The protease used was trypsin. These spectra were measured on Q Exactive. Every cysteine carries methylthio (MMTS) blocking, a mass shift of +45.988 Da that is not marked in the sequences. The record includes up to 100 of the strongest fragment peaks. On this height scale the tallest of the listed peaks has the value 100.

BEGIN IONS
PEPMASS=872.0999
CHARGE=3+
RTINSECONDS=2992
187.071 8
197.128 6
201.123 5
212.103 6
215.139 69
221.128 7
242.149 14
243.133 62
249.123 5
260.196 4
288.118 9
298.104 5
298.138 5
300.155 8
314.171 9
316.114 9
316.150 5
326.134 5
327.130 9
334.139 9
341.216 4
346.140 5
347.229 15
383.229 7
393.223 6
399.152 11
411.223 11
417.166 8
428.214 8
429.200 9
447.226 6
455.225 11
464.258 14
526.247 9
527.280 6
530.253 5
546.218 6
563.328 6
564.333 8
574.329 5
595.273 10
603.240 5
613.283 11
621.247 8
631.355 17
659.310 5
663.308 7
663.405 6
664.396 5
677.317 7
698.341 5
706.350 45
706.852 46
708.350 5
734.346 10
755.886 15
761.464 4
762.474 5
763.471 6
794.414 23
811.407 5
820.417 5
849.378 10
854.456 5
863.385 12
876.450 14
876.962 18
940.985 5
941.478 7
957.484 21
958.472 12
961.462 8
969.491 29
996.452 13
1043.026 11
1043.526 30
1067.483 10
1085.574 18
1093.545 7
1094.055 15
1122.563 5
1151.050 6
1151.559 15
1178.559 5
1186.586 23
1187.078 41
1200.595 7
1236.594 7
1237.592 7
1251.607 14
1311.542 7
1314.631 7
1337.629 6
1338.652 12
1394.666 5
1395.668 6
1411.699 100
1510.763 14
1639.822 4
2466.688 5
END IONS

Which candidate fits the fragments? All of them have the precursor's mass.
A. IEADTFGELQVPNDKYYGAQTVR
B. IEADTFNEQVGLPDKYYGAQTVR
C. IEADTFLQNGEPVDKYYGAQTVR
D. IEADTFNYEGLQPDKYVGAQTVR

A, sequence IEADTFGELQVPNDKYYGAQTVR. Number of matched b and y ions: 25 for A, 16 for B, 16 for C and 12 for D.

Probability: 99%
Fragment assignments: AD internal 187.071 | VP internal 197.128 | TV internal 201.123 | PN internal 212.103 | a2 215.139 | TF-CO internal 221.128 | LQ internal 242.149 | b2 243.133 | TF internal 249.123 | ADT internal 288.118 | EAD-H2O internal 298.104 | GEL internal 300.155 | b3 314.171 | EAD internal 316.114 | PND internal 327.130 | FGE internal 334.139 | LQV internal 341.216 | GELQ internal 428.214 | b4 429.200 | FGEL internal 447.226 | PNDK internal 455.225 | b5 530.253 | y5 574.329 | y6 631.355 | b6-H2O 659.310 | b6 677.317 | y12^2 706.350 | y12^2 iso1 706.852 | b7 734.346 | y13^2 755.886 | y7 794.414 | y14-NH3^2 811.407 | b15-H2O^2 820.417 | b8 863.385 | y15^2 876.450 | y16^2 940.985 | y16^2 iso1 941.478 | y8 957.484 | y17^2 969.491 | y18^2 1043.026 | y9 1085.574 | y19^2 1093.545 | y19^2 iso1 1094.055 | y20^2 1151.050 | y20^2 iso1 1151.559 | y21^2 1186.586 | y21^2 iso1 1187.078 | y10 1200.595 | y11 1314.631 | y12-NH3 1394.666 | y12-NH3 iso1 1395.668 | y12 1411.699 | y13 1510.763 | b15-H2O 1639.822